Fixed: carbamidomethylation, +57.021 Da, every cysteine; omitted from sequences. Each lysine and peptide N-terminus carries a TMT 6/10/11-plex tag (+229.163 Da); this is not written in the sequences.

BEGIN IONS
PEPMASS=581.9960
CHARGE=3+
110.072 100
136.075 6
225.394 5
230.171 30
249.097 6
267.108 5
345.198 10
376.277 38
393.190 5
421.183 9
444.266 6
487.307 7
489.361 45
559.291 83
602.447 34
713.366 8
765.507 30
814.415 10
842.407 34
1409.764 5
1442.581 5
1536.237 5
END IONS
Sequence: DVDPGEHYILK [confident]
Modifications: only the fixed ones
Monoisotopic mass: 1742.9609 Da
Explained intensity: 93%
Observed mass: 1742.966 Da
Order not fixed by the main ion series: P4-G5
Peak assignments: imm(H) at 110.072; b3 at 559.291; y2 at 489.361; y1 at 376.277; y3 at 602.447; b6 at 842.407; intact tag at 230.171; y4 at 765.507; a6 at 814.415; b1 at 345.198; internal-PGEH at 421.183; b5 at 713.366; internal-EH-H2O at 249.097; b2 at 444.266; imm(Y) at 136.075; internal-EH at 267.108

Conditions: The sample analysed here came from Homo sapiens. The sample: material: lysate mix of HEK293, K-562, HepG2 cells and placenta; method: kinobeads pull-down, TMT labelled. Digest: trypsin.